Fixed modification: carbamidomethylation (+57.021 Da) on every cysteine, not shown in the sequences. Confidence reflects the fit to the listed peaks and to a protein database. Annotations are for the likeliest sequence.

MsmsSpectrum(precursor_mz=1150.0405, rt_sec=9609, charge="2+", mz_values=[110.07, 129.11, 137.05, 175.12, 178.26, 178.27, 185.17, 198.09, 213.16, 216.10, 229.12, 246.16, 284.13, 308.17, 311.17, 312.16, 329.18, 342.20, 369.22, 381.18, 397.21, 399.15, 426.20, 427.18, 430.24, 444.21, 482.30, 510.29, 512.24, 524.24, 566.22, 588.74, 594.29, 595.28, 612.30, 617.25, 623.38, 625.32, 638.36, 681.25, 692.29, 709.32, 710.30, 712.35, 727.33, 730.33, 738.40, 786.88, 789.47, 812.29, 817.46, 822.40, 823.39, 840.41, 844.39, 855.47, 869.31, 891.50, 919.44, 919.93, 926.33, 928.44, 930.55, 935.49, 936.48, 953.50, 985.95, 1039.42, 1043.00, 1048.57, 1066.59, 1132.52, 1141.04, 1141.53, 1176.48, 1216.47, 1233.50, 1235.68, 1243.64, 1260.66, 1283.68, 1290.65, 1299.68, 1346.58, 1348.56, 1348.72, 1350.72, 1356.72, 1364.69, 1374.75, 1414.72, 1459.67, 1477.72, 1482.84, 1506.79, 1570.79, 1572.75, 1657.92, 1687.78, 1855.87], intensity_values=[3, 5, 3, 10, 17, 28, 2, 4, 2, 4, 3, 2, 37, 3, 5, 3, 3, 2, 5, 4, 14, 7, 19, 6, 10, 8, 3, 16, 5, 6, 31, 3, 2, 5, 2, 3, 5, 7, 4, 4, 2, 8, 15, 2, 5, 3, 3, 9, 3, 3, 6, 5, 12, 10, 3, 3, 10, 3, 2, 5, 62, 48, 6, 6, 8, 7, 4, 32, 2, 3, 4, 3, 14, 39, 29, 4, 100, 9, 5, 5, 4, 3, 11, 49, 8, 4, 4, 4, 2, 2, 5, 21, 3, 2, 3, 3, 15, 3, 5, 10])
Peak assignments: 175.12 [y1], 246.16 [y2], 566.22 [y4], 681.25 [y5], 812.29 [y6], 869.31 [y7], 926.33 [y8], 1039.42 [y9], 1176.48 [y10], 588.74 [y10 2+], 1233.50 [y11], 617.25 [y11 2+], 1346.58 [y12], 1459.67 [y13], 730.33 [y13 2+], 1572.75 [y14], 786.88 [y14 2+], 1687.78 [y15], 844.39 [y15 2+], 1855.87 [y17], 928.44 [y17 2+], 985.95 [y18 2+], 216.10 [b2], 329.18 [b3], 444.21 [b4], 612.30 [b6], 727.33 [b7], 840.41 [b8], 953.50 [b9], 1066.59 [b10], 1260.66 [b12], 1216.47 [y11-NH3], 919.44 [y17-H2O 2+], 919.93 [y17-NH3 2+], 198.09 [b2-H2O], 311.17 [b3-H2O], 312.16 [b3-NH3], 426.20 [b4-H2O], 427.18 [b4-NH3], 524.24 [b5-NH3], 594.29 [b6-H2O], 595.28 [b6-NH3], 709.32 [b7-H2O], 710.30 [b7-NH3], 822.40 [b8-H2O], 823.39 [b8-NH3], 935.49 [b9-H2O], 1048.57 [b10-H2O], 1243.64 [b12-NH3], 1356.72 [b13-NH3], 1141.04 [precursor-H2O 2+], 1141.53 [precursor-NH3 2+], 229.12 [internal LD], 284.13 [internal DPA], 308.17 [internal IGH], 342.20 [internal DLL], 397.21 [internal LDPA], 399.15 [internal DPAD], 510.29 [internal PADLL], 623.38 [internal PADLLI], 110.07 [H immonium]
Sequence: QSLDPADLLIGHIGGMDCCAR
Reliability: 0.99
Cleavages seen: 17 of 20 | Protein: Xylose isomerase (xylA, Q2K433) | Taxon: Rhizobium etli | Neutral mass: 2298.066 Da

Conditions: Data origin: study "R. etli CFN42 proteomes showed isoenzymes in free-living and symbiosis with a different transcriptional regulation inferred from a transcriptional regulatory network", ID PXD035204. The analysed material came from Rhizobium etli CFN 42. The sample: strain: CFN42; material: bacteroids from root nodules; setting: symbiosis with Phaseolus vulgaris; time: 18 days post-inoculation. The proteins underwent trypsin digestion. Spectra were acquired by HCD fragmentation; the instrument was LTQ.